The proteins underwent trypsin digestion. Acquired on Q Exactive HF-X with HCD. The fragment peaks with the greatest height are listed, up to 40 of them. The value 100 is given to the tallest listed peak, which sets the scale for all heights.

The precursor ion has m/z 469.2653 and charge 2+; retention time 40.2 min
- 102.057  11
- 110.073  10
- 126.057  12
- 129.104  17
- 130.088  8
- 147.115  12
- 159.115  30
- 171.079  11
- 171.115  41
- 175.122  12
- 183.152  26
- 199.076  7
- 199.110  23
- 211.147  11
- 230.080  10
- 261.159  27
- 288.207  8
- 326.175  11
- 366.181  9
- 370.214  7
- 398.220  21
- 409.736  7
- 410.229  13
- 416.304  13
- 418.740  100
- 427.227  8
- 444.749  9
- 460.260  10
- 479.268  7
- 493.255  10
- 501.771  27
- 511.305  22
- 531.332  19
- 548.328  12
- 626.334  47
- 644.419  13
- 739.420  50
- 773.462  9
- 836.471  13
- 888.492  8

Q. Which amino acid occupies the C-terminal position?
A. Lysine [K].

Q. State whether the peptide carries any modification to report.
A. None.

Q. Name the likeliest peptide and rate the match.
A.
  TPLDIHNK (prob. 99%)

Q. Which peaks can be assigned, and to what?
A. 147.115 = y1, 261.159 = y2, 398.220 = y3, 511.305 = y4, 626.334 = y5, 739.420 = y6, 370.214 = y6++, 836.471 = y7, 418.740 = y7++, 199.110 = b2, 427.227 = b4, 129.104 = y1-H2O, 130.088 = y1-NH3, 409.736 = y7-H2O++, 410.229 = y7-NH3++, 171.115 = a2, 460.260 = parent-H2O++, 183.152 = int(PL-CO), 211.147 = int(PL), 326.175 = int(PLD), 366.181 = int(DIH), 479.268 = int(LDIH), 110.073 = Imm-H

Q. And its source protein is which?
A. Arabinan synthesis protein (CKN69_12100, A0A2R8A1W9, Carnobacterium divergens), residues 4 to 11; number of other genes with the same peptide: 2.

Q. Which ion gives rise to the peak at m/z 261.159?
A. The annotation at m/z 261.159 is y2, which stands for the last 2 residues (NK), charge 1+.

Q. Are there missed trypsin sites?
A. The peptide contains none.

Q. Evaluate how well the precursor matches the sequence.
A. Compared with the calculated m/z (469.2587), the error amounts to +14.0 ppm.